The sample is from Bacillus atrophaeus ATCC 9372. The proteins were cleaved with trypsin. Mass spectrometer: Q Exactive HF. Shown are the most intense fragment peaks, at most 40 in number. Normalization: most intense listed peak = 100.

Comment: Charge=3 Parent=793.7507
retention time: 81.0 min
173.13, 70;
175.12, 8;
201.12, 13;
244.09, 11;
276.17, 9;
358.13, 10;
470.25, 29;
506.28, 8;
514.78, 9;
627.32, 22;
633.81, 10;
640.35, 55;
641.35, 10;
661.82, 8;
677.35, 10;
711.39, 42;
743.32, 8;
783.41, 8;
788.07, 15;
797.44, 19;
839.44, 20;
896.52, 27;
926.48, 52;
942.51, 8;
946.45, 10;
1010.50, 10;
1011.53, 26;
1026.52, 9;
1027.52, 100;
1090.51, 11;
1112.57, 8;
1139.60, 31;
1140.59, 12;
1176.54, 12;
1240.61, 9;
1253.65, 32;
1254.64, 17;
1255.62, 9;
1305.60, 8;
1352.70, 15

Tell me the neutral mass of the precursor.
Multiplying (m/z − 1.00728) by 3 gives a neutral mass of 2378.230 Da.

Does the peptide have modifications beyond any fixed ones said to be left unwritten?
No modifications to list.

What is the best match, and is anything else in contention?
#1 IADLREVVDQNVTSQAGIGHTR: secure

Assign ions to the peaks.
175.12: y(1)
276.17: y(2)
470.25: y(4)
640.35: y(6)
711.39: y(7)
839.44: y(8)
926.48: y(9)
1027.52: y(10)
1240.61: y(12)
797.44: b(7)
896.52: b(8)
1011.53: b(9)
506.28: b(9)^2+
1139.60: b(10)
1253.65: b(11)
627.32: b(11)^2+
1352.70: b(12)
1010.50: y(10)-NH3
788.07: precursor-NH3^3+
173.13: int. VT-CO
201.12: int. VT
244.09: int. DQ
358.13: int. DQN

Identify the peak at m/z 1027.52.
m/z 1027.52 is identified as y(10), representing the last 10 residues (TSQAGIGHTR), charge 1+.